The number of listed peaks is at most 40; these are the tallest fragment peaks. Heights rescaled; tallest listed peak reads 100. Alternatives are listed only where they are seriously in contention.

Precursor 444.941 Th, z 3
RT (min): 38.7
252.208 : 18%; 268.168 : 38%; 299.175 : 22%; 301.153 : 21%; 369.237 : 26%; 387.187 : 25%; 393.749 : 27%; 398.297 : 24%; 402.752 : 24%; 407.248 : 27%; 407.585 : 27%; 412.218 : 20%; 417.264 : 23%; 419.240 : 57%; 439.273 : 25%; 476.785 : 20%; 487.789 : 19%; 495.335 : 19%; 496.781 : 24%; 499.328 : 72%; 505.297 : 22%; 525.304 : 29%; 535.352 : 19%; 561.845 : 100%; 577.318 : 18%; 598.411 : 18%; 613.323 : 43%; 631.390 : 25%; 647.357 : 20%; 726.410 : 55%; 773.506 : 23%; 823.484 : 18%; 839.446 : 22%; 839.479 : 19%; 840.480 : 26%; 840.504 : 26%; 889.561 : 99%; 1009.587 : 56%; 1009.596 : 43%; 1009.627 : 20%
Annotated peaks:
  268.168 PLG internal
  407.248 y10^3
  407.585 y10^3 13C
  419.240 y3
  439.273 parent-NH3^3
  476.785 y7^2
  496.781 y8-NH3^2
  505.297 y8^2
  561.845 y9^2
  613.323 y4
  726.410 y5
  839.479 y6
  1009.596 y8
First choice: LPLGLLLH(cam)PFR - 0.90
Elemental formula: C65H105N17O13
Share of listed intensity explained: 40%
Cleavages seen: 8 of 10
Taxon: Mus musculus
Precursor neutral mass: 1331.801 Da

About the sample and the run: Organism of origin: Mus musculus. Cell lysis, YBX1 immunoprecipitation, SDS-PAGE, in-gel reduction (DTT), alkylation (iodoacetamide) and trypsin digestion, peptide extraction with acetonitrile/formic acid; LC-MS/MS on Q Exactive HF. Sample details: material: bone marrow myeloma cells; treatment: immunoprecipitation with anti-YBX1 antibody; extract: YBX1 immunoprecipitate, in-gel trypsin digest. Enzyme: trypsin. Instrument: Q Exactive HF; fragmentation: CID.